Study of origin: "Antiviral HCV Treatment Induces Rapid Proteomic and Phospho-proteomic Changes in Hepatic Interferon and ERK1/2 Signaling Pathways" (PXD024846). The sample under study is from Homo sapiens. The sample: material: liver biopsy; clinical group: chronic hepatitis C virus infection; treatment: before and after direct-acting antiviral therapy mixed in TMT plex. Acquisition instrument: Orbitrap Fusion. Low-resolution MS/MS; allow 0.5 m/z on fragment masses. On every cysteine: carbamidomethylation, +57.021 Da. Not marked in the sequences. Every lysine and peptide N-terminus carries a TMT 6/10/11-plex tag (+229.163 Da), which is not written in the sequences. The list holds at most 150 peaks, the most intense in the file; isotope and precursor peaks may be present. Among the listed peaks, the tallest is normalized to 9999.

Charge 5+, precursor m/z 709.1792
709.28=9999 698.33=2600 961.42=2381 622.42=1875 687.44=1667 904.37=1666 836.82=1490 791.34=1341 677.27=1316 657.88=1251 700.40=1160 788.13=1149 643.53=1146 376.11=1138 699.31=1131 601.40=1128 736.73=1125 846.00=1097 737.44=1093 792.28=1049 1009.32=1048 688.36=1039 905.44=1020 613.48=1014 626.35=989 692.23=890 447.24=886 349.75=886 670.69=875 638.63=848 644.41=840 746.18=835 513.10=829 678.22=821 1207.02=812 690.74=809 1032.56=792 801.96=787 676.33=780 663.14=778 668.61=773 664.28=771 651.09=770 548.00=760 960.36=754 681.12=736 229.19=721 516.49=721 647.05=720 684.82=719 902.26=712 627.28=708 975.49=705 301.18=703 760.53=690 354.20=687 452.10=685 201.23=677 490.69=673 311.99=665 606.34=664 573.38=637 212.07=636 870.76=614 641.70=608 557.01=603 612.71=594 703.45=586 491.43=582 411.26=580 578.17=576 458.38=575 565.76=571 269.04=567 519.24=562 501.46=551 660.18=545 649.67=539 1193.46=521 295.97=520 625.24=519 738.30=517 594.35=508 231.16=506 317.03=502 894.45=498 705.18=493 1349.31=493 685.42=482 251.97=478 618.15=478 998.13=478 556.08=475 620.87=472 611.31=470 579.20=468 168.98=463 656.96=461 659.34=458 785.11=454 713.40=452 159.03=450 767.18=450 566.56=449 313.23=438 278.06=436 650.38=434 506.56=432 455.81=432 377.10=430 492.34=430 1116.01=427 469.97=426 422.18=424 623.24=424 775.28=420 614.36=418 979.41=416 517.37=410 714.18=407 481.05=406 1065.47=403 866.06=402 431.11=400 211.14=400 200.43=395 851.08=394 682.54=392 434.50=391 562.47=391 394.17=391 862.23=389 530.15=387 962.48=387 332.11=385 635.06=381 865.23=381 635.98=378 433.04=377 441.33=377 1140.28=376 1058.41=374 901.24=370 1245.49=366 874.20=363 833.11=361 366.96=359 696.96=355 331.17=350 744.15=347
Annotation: 698.33 is y5, 961.42 is b7, 687.44 is y11^2, 904.37 is b6, 836.82 is y14^2, 791.34 is b5, 376.11 is y1, 699.31 is y5 13C, 601.40 is y4, 905.44 is b6 13C, 447.24 is y2, 349.75 is y5^2, 1207.02 is b21^2, 1032.56 is y9-H3PO4, 894.45 is y15^2, 962.48 is b7 13C, 331.17 is b1
Rank 1: TPESFLGPNAALVDLDSLVSRPGPT[+79.9663]PPGAK
Probability correct: 95%
Alternative assignments: none in contention
Modified residues: phosphorylation on T25; Chemical formula: C150[13C]8H256N37[15N]2O50P; Calculated monoisotopic mass: 3540.8635 Da; Bond coverage: 12 of 29; Protein match: Epsin-1 (EPN1, Q9Y6I3); Taxon: Homo sapiens; Order not fixed by the main ion series: P2-F5, P8-L15, S17-V19, S20-R21, P22-T25, P27-G28